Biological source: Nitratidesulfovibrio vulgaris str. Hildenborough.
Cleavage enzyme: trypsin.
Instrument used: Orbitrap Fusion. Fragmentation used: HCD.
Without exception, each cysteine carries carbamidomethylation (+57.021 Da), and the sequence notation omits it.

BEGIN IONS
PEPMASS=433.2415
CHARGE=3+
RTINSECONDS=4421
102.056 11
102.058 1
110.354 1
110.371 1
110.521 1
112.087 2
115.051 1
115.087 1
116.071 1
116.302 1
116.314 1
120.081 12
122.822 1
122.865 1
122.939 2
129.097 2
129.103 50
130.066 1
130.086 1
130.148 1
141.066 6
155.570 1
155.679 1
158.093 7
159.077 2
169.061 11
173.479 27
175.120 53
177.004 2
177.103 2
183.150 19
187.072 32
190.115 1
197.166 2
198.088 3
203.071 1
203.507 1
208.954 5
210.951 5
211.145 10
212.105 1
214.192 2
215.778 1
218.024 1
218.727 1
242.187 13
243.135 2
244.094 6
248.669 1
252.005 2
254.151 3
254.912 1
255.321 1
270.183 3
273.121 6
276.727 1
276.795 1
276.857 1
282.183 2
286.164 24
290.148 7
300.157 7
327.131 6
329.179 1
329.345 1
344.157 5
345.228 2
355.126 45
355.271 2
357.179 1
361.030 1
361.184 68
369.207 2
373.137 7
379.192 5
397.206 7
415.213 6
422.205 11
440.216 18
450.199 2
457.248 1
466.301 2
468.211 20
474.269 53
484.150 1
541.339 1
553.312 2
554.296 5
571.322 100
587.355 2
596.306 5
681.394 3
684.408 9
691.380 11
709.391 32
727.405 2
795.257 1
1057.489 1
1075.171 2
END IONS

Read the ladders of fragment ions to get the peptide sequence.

The precursor, m/z 433.2415 with charge state 3+, has neutral mass 1296.703 Da.

y ladder from the C-terminus, baseline water + proton = 19.018:
y1 175.120: +156.102 = R
y2 290.148: +115.028 = D
y3 361.184: +71.036 = A
y4 474.269: +113.085 = L/I
y5 571.322: +97.053 = P
y6 684.408: +113.086 = L/I
From the last y ion to the whole peptide (MH+): 613.30 = a gap that this step does not resolve

b series from the N-terminal end, starting value H+ (1.007):
b ion 187.072: +186.065 = a gap, perhaps W, or A + D, or E + G
b ion 244.094: +57.022 = G
b ion 373.137: +129.043 = E
b ion 727.405: +354.268 = a gap that this step does not resolve

Across the two ladders, b 373.137 to the complement of y 684.408: 241.17 = a gap, perhaps K + L/I

Together the steps give (186.065 Da)GE(241.17 Da)LPLADR, with each open stretch written as its mass. I and L are not distinguished.

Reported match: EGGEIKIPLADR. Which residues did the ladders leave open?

186.065 Da is EG, whose residues add up to 186.064.
241.17 Da is IK, whose residues add up to 241.179.
Whole peptide: calculated 1296.704 Da, measured 1296.703.

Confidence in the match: very high
Peak annotations:
* 175.120 = y1
* 290.148 = y2
* 361.184 = y3
* 474.269 = y4
* 571.322 = y5
* 286.164 = y5++
* 684.408 = y6
* 187.072 = b2
* 244.094 = b3
* 373.137 = b4
* 727.405 = b7
* 158.093 = y1-NH3
* 273.121 = y2-NH3
* 344.157 = y3-NH3
* 553.312 = y5-H2O
* 554.296 = y5-NH3
* 169.061 = b2-H2O
* 355.126 = b4-H2O
* 468.211 = b5-H2O
* 596.306 = b6-H2O
* 709.391 = b7-H2O
* 102.056 = a1
* 159.077 = a2
* 115.051 = internal-GG
* 183.150 = internal-IP-CO
* 211.145 = internal-IP
* 214.192 = internal-IK-CO
* 242.187 = internal-IK
* 243.135 = internal-EI
* 282.183 = internal-PLA
* 300.157 = internal-GEI
* 355.271 = internal-IKI
* 357.179 = internal-GGEI
* 112.087 = imm(R-NH3)